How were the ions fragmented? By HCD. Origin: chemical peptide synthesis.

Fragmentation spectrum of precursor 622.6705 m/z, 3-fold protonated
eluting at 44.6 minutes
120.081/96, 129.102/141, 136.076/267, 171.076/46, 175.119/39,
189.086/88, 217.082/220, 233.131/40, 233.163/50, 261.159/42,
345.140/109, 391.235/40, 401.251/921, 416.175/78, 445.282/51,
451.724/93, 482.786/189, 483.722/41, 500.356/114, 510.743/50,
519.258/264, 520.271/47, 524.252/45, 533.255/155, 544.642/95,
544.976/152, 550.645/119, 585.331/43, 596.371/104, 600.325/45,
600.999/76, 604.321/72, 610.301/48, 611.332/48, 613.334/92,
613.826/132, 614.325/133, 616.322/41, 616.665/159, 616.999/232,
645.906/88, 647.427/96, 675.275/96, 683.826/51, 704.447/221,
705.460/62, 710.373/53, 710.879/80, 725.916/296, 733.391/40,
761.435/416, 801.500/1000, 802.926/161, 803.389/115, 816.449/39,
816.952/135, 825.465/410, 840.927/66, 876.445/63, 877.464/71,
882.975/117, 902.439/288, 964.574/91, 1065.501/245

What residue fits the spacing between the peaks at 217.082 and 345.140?
Peak-to-peak difference 128.058; matches glutamine (Q), residue mass 128.059.

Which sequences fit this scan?
TDQAC[+57.0215]VKVYPGFVLIR
Match probability: 99%
Competing matches: none found

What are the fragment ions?
175.119 y1
500.356 y4
647.427 y5
704.447 y6
801.500 y7
401.251 y7^2+
964.574 y8
482.786 y8^2+
596.371 y10^2+
645.906 y11^2+
725.916 y12^2+
761.435 y13^2+
825.465 y14^2+
550.645 y14^3+
882.975 y15^2+
217.082 b2
345.140 b3
416.175 b4
675.275 b6
902.439 b8
451.724 b8^2+
1065.501 b9
533.255 b9^2+
610.301 b11^2+
683.826 b12^2+
816.952 y14-NH3^2+
524.252 b9-H2O^2+
189.086 a2
616.665 p-H2O^3+
616.999 p-NH3^3+
391.235 int. KVY
120.081 imm F
136.076 imm Y